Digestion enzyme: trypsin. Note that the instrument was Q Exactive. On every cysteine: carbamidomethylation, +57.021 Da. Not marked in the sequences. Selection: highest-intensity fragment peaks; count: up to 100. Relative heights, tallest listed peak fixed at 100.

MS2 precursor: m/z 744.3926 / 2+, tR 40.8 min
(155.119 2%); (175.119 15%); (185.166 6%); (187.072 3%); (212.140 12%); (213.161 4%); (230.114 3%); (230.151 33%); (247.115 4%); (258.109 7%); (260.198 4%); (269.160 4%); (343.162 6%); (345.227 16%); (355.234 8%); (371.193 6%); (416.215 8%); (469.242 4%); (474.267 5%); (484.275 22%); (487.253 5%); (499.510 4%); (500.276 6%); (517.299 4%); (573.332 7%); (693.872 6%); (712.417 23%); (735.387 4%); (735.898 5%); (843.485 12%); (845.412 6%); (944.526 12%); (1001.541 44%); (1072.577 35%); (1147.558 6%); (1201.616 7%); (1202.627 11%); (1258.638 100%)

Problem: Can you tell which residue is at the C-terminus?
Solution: Arginine (R)

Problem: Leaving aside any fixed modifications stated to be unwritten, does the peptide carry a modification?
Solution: None.

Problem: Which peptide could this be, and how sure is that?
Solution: TKGEAGTGNVVEAVR
Estimated confidence: 99%
Not ruled out: none

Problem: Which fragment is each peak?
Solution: 175.119 y1 | 187.072 internal-GE | 212.140 b2-H2O | 230.114 internal-AGT | 230.151 b2 | 258.109 internal-GEA | 269.160 b3-H2O | 343.162 b8-NH3²⁺ | 345.227 y3 | 416.215 b4 | 469.242 b5-H2O | 474.267 y4 | 487.253 b5 | 573.332 y5 | 693.872 y14²⁺ | 735.387 p-H2O²⁺ | 944.526 y9 | 1001.541 y10 | 1072.577 y11 | 1201.616 y12 | 1202.627 y12+i | 1258.638 y13